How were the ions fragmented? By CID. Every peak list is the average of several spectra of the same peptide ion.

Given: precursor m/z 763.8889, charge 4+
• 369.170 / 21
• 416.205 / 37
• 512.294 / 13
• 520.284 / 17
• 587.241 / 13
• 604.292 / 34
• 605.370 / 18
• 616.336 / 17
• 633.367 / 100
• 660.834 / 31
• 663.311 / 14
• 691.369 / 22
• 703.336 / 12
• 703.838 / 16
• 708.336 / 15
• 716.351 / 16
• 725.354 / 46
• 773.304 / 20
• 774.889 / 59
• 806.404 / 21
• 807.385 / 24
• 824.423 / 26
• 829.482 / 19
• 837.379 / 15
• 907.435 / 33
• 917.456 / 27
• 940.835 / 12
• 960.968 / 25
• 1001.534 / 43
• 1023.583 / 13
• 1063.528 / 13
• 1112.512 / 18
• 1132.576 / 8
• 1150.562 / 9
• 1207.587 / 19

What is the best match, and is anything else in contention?
KFPFIPVGDMSGEVVELGSGVTDFKPGDK
Assignment confidence: near certain

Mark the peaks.
b5 633.367 | y15++ 774.889 | y14++ 725.354 | b9 1001.534 | y4 416.205 | y12++ 604.292 | y8 907.435 | y13++ 660.834 | y18++ 917.456 | y16++ 824.423 | y19++ 960.968 | y24+++ 807.385 | y6 691.369 | y7 806.404 | internal PVGD 369.170 | y12 1207.587 | b7 829.482 | a5 605.370 | y22++ 1112.512 | b5-NH3 616.336 | b4 520.284 | b13++ isotope 703.838 | y14-H2O++ 716.351 | internal PVGDMS 587.241 | y10 1063.528 | b13++ 703.336 | y11 1150.562 | b10 1132.576

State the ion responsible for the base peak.
The identity of the m/z 633.367 peak is b5: the first 5 residues (KFPFI), charge 1+.

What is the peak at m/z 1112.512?
Ion: y22++. m/z: 1112.512. Corresponds to the last 22 residues (GDMSGEVVELGSGVTDFKPGDK), charge 2+.

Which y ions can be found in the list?
y4, y6, y7, y8, y10, y11, y12, y13, y14, y15, y16, y18, y19, y22 and y24.